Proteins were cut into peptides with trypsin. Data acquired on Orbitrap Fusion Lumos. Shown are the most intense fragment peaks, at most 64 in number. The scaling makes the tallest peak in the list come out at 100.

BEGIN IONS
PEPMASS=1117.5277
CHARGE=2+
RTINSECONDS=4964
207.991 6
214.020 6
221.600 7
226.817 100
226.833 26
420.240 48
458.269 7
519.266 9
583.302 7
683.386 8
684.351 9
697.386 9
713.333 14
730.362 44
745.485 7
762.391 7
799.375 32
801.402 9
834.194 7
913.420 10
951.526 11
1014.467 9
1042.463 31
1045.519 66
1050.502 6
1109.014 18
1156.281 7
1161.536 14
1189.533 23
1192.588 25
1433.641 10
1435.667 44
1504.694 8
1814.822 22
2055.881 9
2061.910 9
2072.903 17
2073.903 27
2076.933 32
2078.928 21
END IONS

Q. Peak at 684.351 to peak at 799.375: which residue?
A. Observed 115.024, residue mass 115.027, matched to aspartate (D).

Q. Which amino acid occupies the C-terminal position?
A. The residue is arginine (R).

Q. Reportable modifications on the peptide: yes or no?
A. The answer is yes: a TMTpro tag on the N-terminus.

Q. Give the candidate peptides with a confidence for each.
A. (+304.21)-DYTDNEFPFAPNWTGR
Probability: 0.99

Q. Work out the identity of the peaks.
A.
420.240,b1
519.266,y4
583.302,b2
684.351,b3
713.333,y6-NH3
730.362,y6
799.375,b4
801.402,y7
913.420,b5
1014.467,a6
1042.463,b6
1045.519,y9
1109.014,parent-NH3++
1161.536,a7
1189.533,b7
1192.588,y10
1433.641,b9
1435.667,y12
1504.694,b10
1814.822,y15